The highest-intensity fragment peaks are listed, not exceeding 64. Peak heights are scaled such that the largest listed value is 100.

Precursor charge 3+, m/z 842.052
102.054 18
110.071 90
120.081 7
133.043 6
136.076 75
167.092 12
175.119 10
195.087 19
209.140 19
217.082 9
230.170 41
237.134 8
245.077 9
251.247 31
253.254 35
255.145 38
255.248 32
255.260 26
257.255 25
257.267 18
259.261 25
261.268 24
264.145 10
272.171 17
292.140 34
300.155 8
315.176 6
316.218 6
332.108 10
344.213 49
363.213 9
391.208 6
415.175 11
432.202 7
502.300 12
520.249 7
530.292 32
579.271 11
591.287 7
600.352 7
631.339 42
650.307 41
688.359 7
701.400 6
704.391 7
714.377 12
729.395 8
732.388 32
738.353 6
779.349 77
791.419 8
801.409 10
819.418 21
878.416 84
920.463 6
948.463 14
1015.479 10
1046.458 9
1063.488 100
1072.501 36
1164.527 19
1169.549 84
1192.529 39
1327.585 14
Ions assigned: [(175.119, "y1 +R"), (272.171, "y2 +P"), (432.202, "y3 +C[+57.0215]"), (579.271, "y4 +F"), (650.307, "y5 +A"), (779.349, "y6 +E"), (878.416, "y7 +V"), (1015.479, "y8 +H"), (1072.501, "y9 +G"), (1169.549, "y10 +P"), (344.213, "b1 +[+229.1629]-N"), (530.292, "b2 +W"), (631.339, "b3 +T"), (732.388, "b4 +T"), (819.418, "b5 +S"), (948.463, "b6 +E"), (1063.488, "b7 +D"), (1192.529, "b8 +E"), (255.145, "y2-NH3"), (415.175, "y3-NH3"), (714.377, "b4-H2O"), (801.409, "b5-H2O"), (1046.458, "b7-NH3"), (316.218, "a1"), (502.300, "a2"), (704.391, "a4"), (791.419, "a5"), (920.463, "a6"), (1164.527, "a8"), (167.092, "int(GH-CO)"), (195.087, "int(GH)"), (209.140, "int(HV-CO)"), (217.082, "int(SE)"), (237.134, "int(HV)"), (245.077, "int(ED)"), (292.140, "int(PGH)"), (300.155, "int(VEA)"), (332.108, "int(SED)"), (391.208, "int(PGHV)"), (520.249, "int(PGHVE)"), (591.287, "int(PGHVEA)"), (102.054, "immonium E"), (110.071, "immonium H"), (120.081, "immonium F"), (133.043, "immonium C(cam)"), (136.076, "immonium Y"), (230.170, "intact tag")]
Suggested sequence: [+229.1629]-NWTTSEDEYPGHVEAFC[+57.0215]PR, 0.99
Modifications: a TMT 6/10/11-plex tag on the N-terminus and carbamidomethylation on C17; Formula: C108[13C]4H159N28[15N]O36S; Monoisotopic mass: 2523.1328 Da; Share of listed intensity explained: 81%; Backbone bonds with an ion: 18 of 18; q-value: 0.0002; Protein match: Epidermal growth factor receptor kinase substrate 8 (MGAL_10B049922, A0A8B6GM96); Location: 387-405; Protein's organism: Mytilus galloprovincialis; Observed mass: 2523.134 Da

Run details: Species: Mytilus galloprovincialis. The proteins were cleaved with trypsin. The experiment used LTQ Orbitrap Elite as its mass spectrometer.